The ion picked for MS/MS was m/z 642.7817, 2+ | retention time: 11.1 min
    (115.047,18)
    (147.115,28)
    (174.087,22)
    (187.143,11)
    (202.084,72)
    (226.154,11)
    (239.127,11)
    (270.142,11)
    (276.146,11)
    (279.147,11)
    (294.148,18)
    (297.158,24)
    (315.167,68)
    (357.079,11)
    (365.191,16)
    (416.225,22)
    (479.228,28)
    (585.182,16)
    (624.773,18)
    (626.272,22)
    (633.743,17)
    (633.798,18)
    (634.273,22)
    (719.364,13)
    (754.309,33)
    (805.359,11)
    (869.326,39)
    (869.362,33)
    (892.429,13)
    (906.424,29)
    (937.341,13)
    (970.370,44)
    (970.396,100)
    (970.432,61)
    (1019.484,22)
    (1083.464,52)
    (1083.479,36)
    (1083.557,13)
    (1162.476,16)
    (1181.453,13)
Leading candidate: NSLTDQM[Oxidation]NAM[Oxidation]K, probability 0.99
Elemental formula: C49H85N15O21S2; Calculated monoisotopic mass: 1283.5486 Da; Precursor mass error: +0.2 ppm; Intensity explained: 57%; Backbone bonds with an ion: 9 of 10; Residues the ladder does not order: N1-S2
Fragment annotation:
    (115.047,18) <none>
    (147.115,28) <y1>
    (174.087,22) <a2>
    (187.143,11) <none>
    (202.084,72) <b2>
    (226.154,11) <none>
    (239.127,11) <none>
    (270.142,11) <none>
    (276.146,11) <none>
    (279.147,11) <none>
    (294.148,18) <y2>
    (297.158,24) <b3-H2O>
    (315.167,68) <b3>
    (357.079,11) <none>
    (365.191,16) <y3>
    (416.225,22) <b4>
    (479.228,28) <y4>
    (585.182,16) <none>
    (624.773,18) <none>
    (626.272,22) <y5>
    (633.743,17) <none>
    (633.798,18) <precursor-H2O^2>
    (634.273,22) <precursor-NH3^2>
    (719.364,13) <none>
    (754.309,33) <y6>
    (805.359,11) <y7-CH4SO>
    (869.326,39) <none>
    (869.362,33) <y7>
    (892.429,13) <none>
    (906.424,29) <none>
    (937.341,13) <none>
    (970.370,44) <none>
    (970.396,100) <y8>
    (970.432,61) <none>
    (1019.484,22) <y9-CH4SO>
    (1083.464,52) <none>
    (1083.479,36) <y9>
    (1083.557,13) <none>
    (1162.476,16) <none>
    (1181.453,13) <none>

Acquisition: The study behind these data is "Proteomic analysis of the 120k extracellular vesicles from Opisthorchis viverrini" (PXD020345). Sample source (organism): Opisthorchis viverrini. Sample details: material: 120k extracellular vesicles from adult worm excretory/secretory products; medium: RPMI 1640 with 1% glucose; extract: intravesicular cargo proteins (sonication release); fraction: gel slice 2. The sample was digested using trypsin. The experiment used TripleTOF 6600 as its mass spectrometer.